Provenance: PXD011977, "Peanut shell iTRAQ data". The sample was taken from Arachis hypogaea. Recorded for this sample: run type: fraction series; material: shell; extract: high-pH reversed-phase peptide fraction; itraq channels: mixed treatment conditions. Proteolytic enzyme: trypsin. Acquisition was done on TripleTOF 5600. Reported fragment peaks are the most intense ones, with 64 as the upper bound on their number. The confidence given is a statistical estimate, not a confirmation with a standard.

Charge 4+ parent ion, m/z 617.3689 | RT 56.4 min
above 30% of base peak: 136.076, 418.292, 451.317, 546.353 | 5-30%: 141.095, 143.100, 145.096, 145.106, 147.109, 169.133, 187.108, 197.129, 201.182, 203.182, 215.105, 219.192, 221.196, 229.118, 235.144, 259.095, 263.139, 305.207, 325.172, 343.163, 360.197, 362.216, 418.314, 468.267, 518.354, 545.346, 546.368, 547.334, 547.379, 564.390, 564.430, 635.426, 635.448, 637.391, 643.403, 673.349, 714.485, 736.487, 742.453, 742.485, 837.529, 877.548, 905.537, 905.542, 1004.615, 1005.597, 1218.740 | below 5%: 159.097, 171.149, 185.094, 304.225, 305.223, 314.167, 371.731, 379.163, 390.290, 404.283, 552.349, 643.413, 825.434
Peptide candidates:
1. (itraq8)-IQPVYVVDVAGALTTALK(itraq8) (firm, 99%)
Theoretical neutral mass: 2465.4719 Da
Mass error: -10.3 ppm
Explained intensity: 54%
Backbone bonds with an ion: 10 of 17
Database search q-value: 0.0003
Observed mass: 2465.446 Da
Residues whose order the peaks leave open: V7-L13, A16-L17
Labelled peaks: [(546.353, "b2"), (418.292, "b1"), (451.317, "y1"), (136.076, "imm Y"), (169.133, "internal-PV-CO"), (742.485, "b4"), (235.144, "internal-VY-CO"), (837.529, "y5"), (263.139, "internal-VY"), (1004.615, "b6"), (736.487, "y4"), (197.129, "internal-PV"), (343.163, "internal-DVAG"), (714.485, "a4"), (905.542, "b5"), (877.548, "a5"), (518.354, "a2"), (635.448, "y3"), (547.379, "y2-NH3"), (643.413, "b3")]